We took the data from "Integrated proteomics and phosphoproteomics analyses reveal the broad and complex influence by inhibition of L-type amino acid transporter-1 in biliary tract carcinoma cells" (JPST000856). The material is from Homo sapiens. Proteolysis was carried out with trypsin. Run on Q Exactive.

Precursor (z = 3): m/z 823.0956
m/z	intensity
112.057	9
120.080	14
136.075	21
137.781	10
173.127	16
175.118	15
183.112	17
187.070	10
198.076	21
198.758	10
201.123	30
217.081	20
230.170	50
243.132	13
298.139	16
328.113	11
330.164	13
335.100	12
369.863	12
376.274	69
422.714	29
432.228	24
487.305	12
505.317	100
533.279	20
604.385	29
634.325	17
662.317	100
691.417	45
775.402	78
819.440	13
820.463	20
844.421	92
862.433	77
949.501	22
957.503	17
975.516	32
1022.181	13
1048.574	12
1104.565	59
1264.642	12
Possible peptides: {"(tmt)-SDTEISLEVTDVEESVEK(tmt)": "almost certain, 99%"}
Modified residues: a TMT 6/10/11-plex tag on the N-terminus and a TMT 6/10/11-plex tag on K18; Theoretical neutral mass: 2466.2631 Da; Explained intensity: 82%; Backbone bonds with an ion: 15 of 17; Organism: Homo sapiens
Interpreted peaks:
376.27 → y(1) +K(tmt)
505.32 → y(2) +E
604.39 → y(3) +V
691.42 → y(4) +S
820.46 → y(5) +E
949.50 → y(6) +E
1048.57 → y(7) +V
1264.64 → y(9) +TD
432.23 → b(2) +(tmt)-SD
533.28 → b(3) +T
662.32 → b(4) +E
775.40 → b(5) +I
862.43 → b(6) +S
975.52 → b(7) +L
1104.57 → b(8) +E
487.31 → y(2)-18
844.42 → b(6)-18
957.50 → b(7)-18
634.33 → a(4)
173.13 → int. IS-28
183.11 → int. IS-18
201.12 → int. IS
217.08 → int. DT
243.13 → int. EI
330.16 → int. EIS
230.17 → whole tag